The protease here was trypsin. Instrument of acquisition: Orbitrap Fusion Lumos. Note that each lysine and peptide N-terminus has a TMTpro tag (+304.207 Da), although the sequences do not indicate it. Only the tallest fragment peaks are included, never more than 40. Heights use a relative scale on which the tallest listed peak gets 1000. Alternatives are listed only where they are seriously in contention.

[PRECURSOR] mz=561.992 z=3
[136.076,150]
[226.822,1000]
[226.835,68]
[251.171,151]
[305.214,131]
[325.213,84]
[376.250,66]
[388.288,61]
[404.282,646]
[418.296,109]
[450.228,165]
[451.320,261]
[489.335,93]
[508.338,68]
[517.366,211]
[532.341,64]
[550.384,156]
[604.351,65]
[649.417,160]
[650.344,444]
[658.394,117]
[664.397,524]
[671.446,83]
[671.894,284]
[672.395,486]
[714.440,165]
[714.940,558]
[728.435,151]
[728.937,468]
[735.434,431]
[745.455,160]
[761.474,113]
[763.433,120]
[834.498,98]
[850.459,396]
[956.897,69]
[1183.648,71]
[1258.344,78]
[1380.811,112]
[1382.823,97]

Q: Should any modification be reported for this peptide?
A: No, none.

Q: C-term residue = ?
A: Arginine, symbol R.

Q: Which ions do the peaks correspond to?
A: b(1) = 404.282 | b(3) = 664.397 | y(6) = 650.344 | b(4) = 735.434 | y(8) = 850.459 | y(4) = 450.228 | imm. Y = 136.076 | whole tag = 305.214 | y(7) = 763.433 | b(5) = 834.498

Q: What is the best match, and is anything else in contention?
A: {"VPYAVSISLSTSR": "confident"}

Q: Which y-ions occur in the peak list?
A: y4, y6, y7 and y8.

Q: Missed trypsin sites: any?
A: No missed sites.